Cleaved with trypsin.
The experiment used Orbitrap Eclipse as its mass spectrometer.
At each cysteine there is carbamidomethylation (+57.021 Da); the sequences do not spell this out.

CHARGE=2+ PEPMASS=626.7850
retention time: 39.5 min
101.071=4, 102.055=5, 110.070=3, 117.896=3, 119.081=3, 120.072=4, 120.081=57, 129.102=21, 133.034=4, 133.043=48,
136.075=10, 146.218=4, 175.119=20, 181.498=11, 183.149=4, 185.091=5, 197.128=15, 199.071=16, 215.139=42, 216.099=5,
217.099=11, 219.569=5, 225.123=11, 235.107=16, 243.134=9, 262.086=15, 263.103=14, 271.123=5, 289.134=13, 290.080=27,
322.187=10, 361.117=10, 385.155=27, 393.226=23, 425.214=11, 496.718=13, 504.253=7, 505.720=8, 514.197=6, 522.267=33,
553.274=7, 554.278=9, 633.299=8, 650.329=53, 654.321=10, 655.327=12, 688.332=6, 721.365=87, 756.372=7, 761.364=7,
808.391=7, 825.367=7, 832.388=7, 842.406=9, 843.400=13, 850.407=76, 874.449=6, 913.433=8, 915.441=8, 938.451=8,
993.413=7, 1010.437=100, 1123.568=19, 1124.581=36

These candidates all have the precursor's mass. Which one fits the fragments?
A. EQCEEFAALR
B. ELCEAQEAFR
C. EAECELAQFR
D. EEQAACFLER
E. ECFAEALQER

Choice B, ELCEAQEAFR. For the b and y ions, the match counts are 1 for A, 10 for B, 2 for C, 1 for D and 2 for E.

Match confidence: 0.99
Peak identities:
| m/z | ion |
|---|---|
| 1010.437 | y(8) |
| 721.365 | y(6) |
| 850.407 | y(7) |
| 120.081 | imm(F) |
| 650.329 | y(5) |
| 133.043 | imm(C(cam)) |
| 215.139 | a(2) |
| 522.267 | y(4) |
| 290.080 | internal CE |
| 385.155 | b(3)-H2O |
| 393.226 | y(3) |
| 175.119 | y(1) |
| 262.086 | internal CE-CO |
| 496.718 | y(8)-H2O(2+) |
| 225.123 | b(2)-H2O |
| 361.117 | internal CEA |
| 322.187 | y(2) |
| 243.134 | b(2) |
| 633.299 | y(5)-NH3 |
| 505.720 | y(8)(2+) |
| 504.253 | y(4)-H2O |
| 832.388 | y(7)-H2O |
| 993.413 | y(8)-NH3 |
| 514.197 | b(4)-H2O |
| 102.055 | a(1) |
| 101.071 | imm(Q) |